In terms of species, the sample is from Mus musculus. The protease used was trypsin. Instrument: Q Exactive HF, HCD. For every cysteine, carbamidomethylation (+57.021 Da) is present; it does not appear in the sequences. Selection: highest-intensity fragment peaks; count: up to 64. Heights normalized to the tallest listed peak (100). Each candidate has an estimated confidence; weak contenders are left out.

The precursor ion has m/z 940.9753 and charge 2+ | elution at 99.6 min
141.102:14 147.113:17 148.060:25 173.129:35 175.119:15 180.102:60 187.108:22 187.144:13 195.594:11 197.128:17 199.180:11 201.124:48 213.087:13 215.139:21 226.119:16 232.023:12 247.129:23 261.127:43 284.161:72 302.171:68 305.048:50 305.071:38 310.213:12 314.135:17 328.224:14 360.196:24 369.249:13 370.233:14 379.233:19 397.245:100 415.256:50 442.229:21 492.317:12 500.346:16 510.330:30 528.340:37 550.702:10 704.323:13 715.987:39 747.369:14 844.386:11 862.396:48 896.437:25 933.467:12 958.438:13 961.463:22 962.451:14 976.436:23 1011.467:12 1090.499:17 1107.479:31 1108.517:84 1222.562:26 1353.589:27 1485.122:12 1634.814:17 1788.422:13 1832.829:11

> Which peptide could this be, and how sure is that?
1) SLTLLMNPDTKGTFDVE, probability 99%

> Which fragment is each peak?
b4-18 397.245, y10 1108.517, b3-18 284.161, b3 302.171, b4 415.256, b2 201.124, b5 528.340, a2 173.129, b5-18 510.330, y11 1222.562, y8 896.437, y1 148.060, y2 247.129, int. LT 215.139, int. PDTK 442.229, int. PDT 314.135, int. LT-18 197.128, y10-18 1090.499, b15 1634.814, a5 500.346, int. LTL 328.224, int. LT-28 187.144, int. PD 213.087, int. LTL-18 310.213, y9 1011.467

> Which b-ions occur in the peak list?
b2, b3, b4, b5 and b15.

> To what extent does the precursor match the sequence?
Expected m/z 940.9691; deviation +6.5 ppm.

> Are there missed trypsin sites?
n = 1; after K11.

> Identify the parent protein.
Ceruloplasmin (Cp, Q61147), residues 677 to 693.